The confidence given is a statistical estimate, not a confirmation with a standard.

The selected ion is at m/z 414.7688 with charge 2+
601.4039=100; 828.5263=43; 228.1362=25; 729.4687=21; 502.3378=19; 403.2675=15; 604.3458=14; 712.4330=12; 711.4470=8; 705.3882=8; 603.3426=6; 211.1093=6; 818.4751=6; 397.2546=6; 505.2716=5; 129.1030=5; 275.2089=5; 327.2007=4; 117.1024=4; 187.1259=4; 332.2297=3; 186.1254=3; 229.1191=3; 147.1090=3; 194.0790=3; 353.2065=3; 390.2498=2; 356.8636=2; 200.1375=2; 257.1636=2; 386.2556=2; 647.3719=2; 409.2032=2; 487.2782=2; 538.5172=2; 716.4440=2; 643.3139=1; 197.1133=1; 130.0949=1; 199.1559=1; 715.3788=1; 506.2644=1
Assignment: VQVVAGKK (prob. 99%)
Calculated mass: 827.5229 Da
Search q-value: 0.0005
Protein: Kininogen-1 (KNG1, P01042)
Organism: Homo sapiens
Observed mass: 827.523 Da
Residues the ladder does not order: none
What each peak is: 601.40 y6 | 228.14 b2 | 729.47 y7 | 502.34 y5 | 403.27 y4 | 712.43 y7-NH3 | 211.11 b2-NH3 | 129.10 y1-H2O | 275.21 y2 | 327.20 b3 | 332.23 y3 | 186.13 int GK | 200.14 a2 | 257.16 int AGK

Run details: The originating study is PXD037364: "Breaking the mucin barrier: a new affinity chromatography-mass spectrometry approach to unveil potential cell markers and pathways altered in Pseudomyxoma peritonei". The study covers Homo sapiens and Trypanosoma cruzi cruzi. Digest: trypsin. Acquisition instrument: TripleTOF 6600.